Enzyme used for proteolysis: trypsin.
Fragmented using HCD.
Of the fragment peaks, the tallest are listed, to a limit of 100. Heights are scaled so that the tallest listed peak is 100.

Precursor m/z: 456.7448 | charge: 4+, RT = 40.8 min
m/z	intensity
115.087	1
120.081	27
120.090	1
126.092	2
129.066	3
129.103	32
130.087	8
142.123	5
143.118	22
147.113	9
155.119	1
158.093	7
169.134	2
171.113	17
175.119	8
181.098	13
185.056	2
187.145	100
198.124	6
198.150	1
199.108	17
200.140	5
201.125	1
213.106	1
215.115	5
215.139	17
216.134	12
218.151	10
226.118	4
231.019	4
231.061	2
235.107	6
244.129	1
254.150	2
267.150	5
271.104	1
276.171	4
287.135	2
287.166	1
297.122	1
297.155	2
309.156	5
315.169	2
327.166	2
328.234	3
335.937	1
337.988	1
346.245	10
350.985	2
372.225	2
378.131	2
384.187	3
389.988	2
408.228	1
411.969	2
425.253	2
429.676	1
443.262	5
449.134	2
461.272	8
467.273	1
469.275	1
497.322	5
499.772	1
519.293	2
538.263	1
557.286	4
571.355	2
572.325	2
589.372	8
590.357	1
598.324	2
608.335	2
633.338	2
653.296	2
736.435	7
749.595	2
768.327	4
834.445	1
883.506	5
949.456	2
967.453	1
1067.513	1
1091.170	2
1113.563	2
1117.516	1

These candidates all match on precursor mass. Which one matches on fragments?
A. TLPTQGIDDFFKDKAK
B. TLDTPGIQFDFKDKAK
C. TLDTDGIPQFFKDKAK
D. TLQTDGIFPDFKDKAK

TLPTQGIDDFFKDKAK, candidate A. The matched b and y ions number 12 for A, 8 for B, 8 for C and 8 for D.

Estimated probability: 99%
Peak assignments: 187.145 = a2 | 129.103 = y1-18 | 120.081 = imm. F | 143.118 = int GI-28 | 171.113 = int GI | 215.139 = b2 | 199.108 = int PT | 181.098 = int PT-18 | 216.134 = int KD-28 | 346.245 = y3 | 218.151 = y2 | 147.113 = y1 | 461.272 = y4 | 589.372 = y5 | 130.087 = y1-17 | 736.435 = y6 | 309.156 = int PTQ-18 | 200.140 = y2-18 | 443.262 = y4-18 | 883.506 = y7 | 557.286 = y9^2 | 276.171 = int FK | 328.234 = y3-18 | 384.187 = int PTQG | 378.131 = int DDF | 327.166 = int PTQ | 372.225 = int KDK | 1113.563 = y9 | 571.355 = y5-18 | 633.338 = y11-18^2 | 287.135 = int TQG | 598.324 = b6 | 231.061 = int DD | 315.169 = int DKA | 519.293 = int FKDK | 499.772 = y8^2 | 244.129 = int KD | 201.125 = y2-17